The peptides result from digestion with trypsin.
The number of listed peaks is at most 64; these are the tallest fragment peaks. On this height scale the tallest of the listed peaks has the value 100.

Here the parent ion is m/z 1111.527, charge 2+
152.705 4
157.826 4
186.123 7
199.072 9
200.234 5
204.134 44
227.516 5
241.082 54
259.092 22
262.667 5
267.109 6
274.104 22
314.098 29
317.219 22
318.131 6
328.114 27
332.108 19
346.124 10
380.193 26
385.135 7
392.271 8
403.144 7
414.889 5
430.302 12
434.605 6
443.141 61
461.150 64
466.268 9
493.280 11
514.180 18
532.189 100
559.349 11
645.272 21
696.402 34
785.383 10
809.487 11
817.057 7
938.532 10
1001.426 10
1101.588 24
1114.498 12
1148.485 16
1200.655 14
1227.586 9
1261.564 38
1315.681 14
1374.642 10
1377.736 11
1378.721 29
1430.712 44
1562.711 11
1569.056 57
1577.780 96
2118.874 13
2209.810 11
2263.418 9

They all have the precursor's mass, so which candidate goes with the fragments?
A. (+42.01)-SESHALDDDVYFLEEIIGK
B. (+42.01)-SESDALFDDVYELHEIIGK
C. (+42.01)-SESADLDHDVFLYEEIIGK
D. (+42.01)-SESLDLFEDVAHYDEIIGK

Choice B, (+42.01)-SESDALFDDVYELHEIIGK. The matched b and y ions number 6 for A, 17 for B, 9 for C and 6 for D.

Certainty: 0.99
Fragment matches: y(2) at 204.134, y(3) at 317.219, y(4) at 430.302, y(5) at 559.349, y(6) at 696.402, y(7) at 809.487, y(8) at 938.532, y(9) at 1101.588, y(10) at 1200.655, y(11) at 1315.681, y(12) at 1430.712, y(13) at 1577.780, b(2) at 259.092, b(3) at 346.124, b(4) at 461.150, b(5) at 532.189, b(6) at 645.272, y(2)-H2O at 186.123, b(2)-H2O at 241.082, b(3)-H2O at 328.114, b(4)-H2O at 443.141, b(5)-H2O at 514.180, a(3) at 318.131, int. HE at 267.109, int. SDA at 274.104, int. ESD-H2O at 314.098, int. ESD at 332.108, int. ELH at 380.193, int. ESDA at 403.144